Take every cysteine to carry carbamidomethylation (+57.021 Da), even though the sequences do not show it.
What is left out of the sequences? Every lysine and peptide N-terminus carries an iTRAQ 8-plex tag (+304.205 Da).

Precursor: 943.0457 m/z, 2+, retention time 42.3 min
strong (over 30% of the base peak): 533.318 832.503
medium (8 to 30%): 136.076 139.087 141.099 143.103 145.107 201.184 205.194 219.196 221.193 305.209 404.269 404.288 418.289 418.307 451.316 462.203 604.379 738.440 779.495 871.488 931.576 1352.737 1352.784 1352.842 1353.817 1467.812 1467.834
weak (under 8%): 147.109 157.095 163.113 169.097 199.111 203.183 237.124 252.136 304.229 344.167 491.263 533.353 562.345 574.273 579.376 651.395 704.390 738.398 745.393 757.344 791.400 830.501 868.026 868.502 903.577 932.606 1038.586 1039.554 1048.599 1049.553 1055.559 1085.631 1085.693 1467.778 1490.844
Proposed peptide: LDPSIFESLQK (high)
Chemical formula: C72[13C]14H141N19[15N]2O25
Theoretical neutral mass: 1884.0818 Da
Precursor error: -2.6 ppm
Matched intensity: 30%
Cleavages seen: 6 of 10
Residues whose order the peaks leave open: P3-I5, F6-E7, S8-L9
What each peak is: b1+ 418.289, y1+ 451.316, b2+ 533.318, y2-NH3+ 562.345, y2+ 579.376, y4+ 779.495, b5+ 830.501, y6-NH3+ 1038.586, y9+ 1352.784, y10+ 1467.812

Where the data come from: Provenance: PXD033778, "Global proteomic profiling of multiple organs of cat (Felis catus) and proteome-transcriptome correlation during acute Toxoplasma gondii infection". Organism of origin: Felis catus. Sample details: time: 7 days post-infection. Proteolysis: trypsin. Instrument = TripleTOF 5600.